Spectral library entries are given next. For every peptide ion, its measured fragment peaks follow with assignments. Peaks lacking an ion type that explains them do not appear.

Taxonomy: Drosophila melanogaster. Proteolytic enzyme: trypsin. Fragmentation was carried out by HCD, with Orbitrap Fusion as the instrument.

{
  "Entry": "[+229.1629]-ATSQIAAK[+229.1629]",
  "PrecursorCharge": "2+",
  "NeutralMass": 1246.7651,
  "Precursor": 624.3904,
  "peak_mz": [216.098,230.169,273.211,301.207,374.259,376.275,402.254,430.286,447.312,461.292,471.277,489.286,501.324,518.349,589.351,599.335,615.380,615.876,617.345,631.433,702.434,730.429,742.467,759.491,801.466,844.508,846.525,854.491,872.503,947.571],
  "y": [2,100,14,20,5,39,13,10,23,4,2,13,6,32,11,6,8,8,42,16,9,27,3,7,23,4,12,2,17,15],
  "label": ["int SQ","whole tag","a1","b1","a2","y1","b2","y2-NH3","y2","a3","b3-H2O","b3","y3-NH3","y3","a4","b4-H2O","precursor-H2O++","precursor-NH3++","b4","y4","a5","b5","y5-NH3","y5","b6","a7","y6","b7-H2O","b7","y7"]
}
P(correct): 99%

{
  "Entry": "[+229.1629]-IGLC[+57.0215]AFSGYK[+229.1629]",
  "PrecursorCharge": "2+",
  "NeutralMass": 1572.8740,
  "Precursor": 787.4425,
  "peak_mz": [120.080,133.043,136.075,230.170,315.258,343.254,376.275,400.275,485.364,513.359,539.338,596.359,645.395,673.389,683.391,716.432,744.426,778.435,830.459,863.501,891.494,901.497,950.530,978.524,1035.551,1061.527,1170.616,1174.608,1198.609,1213.617,1231.631],
  "y": [5,3,13,100,21,20,21,23,11,11,7,15,7,23,24,7,12,3,18,9,13,13,2,11,7,15,5,4,6,2,24],
  "label": ["immonium F","immonium C(cam)","immonium Y","whole tag","a1","b1","y1","b2","a3","b3","y2","y3","a4","b4","y4","a5","b5","precursor-H2O++","y5","a6","b6","y6","a7","b7","b8","y7","a9","y8","b9","y9-H2O","y9"]
}
P(correct): 99%

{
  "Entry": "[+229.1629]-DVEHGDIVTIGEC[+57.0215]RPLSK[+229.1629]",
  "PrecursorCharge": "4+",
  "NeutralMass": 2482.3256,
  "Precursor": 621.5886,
  "peak_mz": [110.071,230.170,286.140,310.114,345.197,355.687,376.275,384.197,441.711,444.266,463.308,573.308,673.445],
  "y": [100,38,6,5,10,15,15,6,39,8,7,33,9],
  "label": ["immonium H","whole tag","int GDI","int HGD","b1","b4++","y1","b5++","b6++","b2","y2","b3","y4"]
}
P(correct): 99%

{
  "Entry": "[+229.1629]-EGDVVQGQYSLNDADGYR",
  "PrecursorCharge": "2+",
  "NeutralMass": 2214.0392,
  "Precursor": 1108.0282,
  "peak_mz": [136.075,158.092,175.119,193.097,221.092,230.168,314.145,321.155,331.217,338.182,359.213,378.176,395.203,416.235,493.204,510.231,531.262,581.267,602.337,630.330,696.292,701.402,729.399,793.311,810.334,829.464,857.457,914.479,923.423,1010.451,1014.541,1042.535,1099.021,1099.513,1173.515,1177.604,1205.596,1292.631,1301.575,1358.594,1405.721,1469.632,1486.654,1585.722,1634.784,1684.789,1820.845,1856.838],
  "y": [12,7,30,8,4,17,3,3,9,3,10,6,100,4,4,3,91,43,9,33,5,10,30,4,6,5,19,10,4,8,6,14,3,5,8,4,7,4,2,15,2,7,12,8,4,15,3,6],
  "label": ["immonium Y","y1-NH3","y1","int GY-CO","int GY","whole tag","int QGQ","y2-NH3","a1","y2","b1","y3-NH3","y3","b2","y4-NH3","y4","b3","y5","a4","b4","y6","a5","b5","y7-NH3","y7","a6","b6","b7","y8","y9","a8","b8","precursor-H2O++","precursor-NH3++","y10","a9","b9","b10","y11","y12","b11","y13-NH3","y13","y14","b13","y15","b15","y17"]
}
P(correct): 99%

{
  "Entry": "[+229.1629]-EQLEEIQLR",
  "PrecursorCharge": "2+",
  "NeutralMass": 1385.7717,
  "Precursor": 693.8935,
  "peak_mz": [112.087,158.092,175.119,214.155,230.170,241.082,242.149,259.092,271.176,288.202,331.217,359.212,371.192,399.234,416.261,459.276,487.271,500.235,529.345,572.360,600.354,658.387,701.403,729.398,787.431,830.445,858.440,900.513,943.533,971.524,1010.563,1011.545,1028.570,1099.587],
  "y": [8,21,73,7,64,6,12,8,14,15,21,28,8,8,6,8,33,6,30,6,24,20,11,41,12,16,100,16,9,25,5,5,20,19],
  "label": ["immonium R-NH3","y1-NH3","y1","int QL-CO","whole tag","int EE-H2O","int QL","int EE","y2-NH3","y2","a1","b1","int QLE","y3-NH3","y3","a2","b2","int QLEE","y4","a3","b3","y5","a4","b4","y6","a5","b5","y7","a6","b6","y8-H2O","y8-NH3","y8","b7"]
}
P(correct): 99%